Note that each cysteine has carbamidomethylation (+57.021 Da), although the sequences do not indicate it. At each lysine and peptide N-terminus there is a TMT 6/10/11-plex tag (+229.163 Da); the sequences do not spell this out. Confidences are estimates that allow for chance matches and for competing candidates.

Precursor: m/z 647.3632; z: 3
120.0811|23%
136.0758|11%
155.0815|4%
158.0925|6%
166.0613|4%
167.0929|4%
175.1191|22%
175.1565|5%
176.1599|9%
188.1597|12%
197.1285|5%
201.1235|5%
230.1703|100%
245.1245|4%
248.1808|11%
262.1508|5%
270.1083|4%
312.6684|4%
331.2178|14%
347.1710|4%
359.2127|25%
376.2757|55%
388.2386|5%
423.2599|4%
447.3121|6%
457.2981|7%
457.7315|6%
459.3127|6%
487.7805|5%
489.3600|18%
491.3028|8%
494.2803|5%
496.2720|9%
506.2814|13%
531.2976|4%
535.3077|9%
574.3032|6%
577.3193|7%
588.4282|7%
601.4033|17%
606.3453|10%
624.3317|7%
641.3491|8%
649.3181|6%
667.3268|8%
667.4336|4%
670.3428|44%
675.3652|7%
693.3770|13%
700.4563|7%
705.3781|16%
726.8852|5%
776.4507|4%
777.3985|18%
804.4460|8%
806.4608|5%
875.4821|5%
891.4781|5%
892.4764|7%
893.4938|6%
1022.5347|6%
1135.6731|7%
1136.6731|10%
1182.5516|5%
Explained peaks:
y1 +R	175.1191
y2 +S	262.1508
y5 +LIL	601.4033
b1 +E	359.2127
b3^2 +KE	423.2599
b4^2 +E	487.7805
b5^2 +S	531.2976
b7^2 +YD	670.3428
b8^2 +L	726.8852
y1-NH3	158.0925
y2-NH3	245.1245
a1	331.2178
immonium Y	136.0758
tag ion	230.1703
Best hit: EKEESYDLILSR [confident, 99%]
Mods: only the fixed ones
Theoretical neutral mass: 1939.0668 Da
Mass error: +0.5 ppm
Intensity explained: 38%
Cleavages seen: 8 of 11
Taxon: Mus musculus
Measured neutral mass: 1939.068 Da
Residues whose order the peaks leave open: K2-E3, Y6-D7
Apparently also in the isolation window: EFAQVIK (2+, m/z 646.90): y1 376.2757, y2 489.3600, b2 506.2814, b3 577.3193, y3 588.4282, b4 705.3781, b5 804.4460

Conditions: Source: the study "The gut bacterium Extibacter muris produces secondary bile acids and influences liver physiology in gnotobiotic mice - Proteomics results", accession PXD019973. Taxon: Mus musculus. Conditions of this sample: material: liver. Digestion was done with trypsin. The instrument used was Q Exactive HF.